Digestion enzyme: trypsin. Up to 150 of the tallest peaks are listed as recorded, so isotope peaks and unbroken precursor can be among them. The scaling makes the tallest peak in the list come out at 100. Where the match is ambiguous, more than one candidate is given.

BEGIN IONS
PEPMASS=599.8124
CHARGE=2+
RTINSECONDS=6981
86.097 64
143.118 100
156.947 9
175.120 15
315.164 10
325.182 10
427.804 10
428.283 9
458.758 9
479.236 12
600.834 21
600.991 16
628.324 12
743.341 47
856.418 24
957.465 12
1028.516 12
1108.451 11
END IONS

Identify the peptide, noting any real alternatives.
GIATLDNTTHR (almost certain, 99%)

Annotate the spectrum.
a(2) at 143.118, immonium L/I at 86.097, y(6) at 743.341, y(7) at 856.418, y(1) at 175.120, y(8) at 957.465, y(9) at 1028.516, y(8)(2+) at 479.236, y(5) at 628.324, b(4)-H2O at 325.182

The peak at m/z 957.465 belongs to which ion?
Peak m/z 957.465 -> y(8): the last 8 residues (TLDNTTHR), charge 1+.

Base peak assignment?
Peak m/z 143.118 -> a(2): the first 2 residues (GI), charge 1+, minus CO.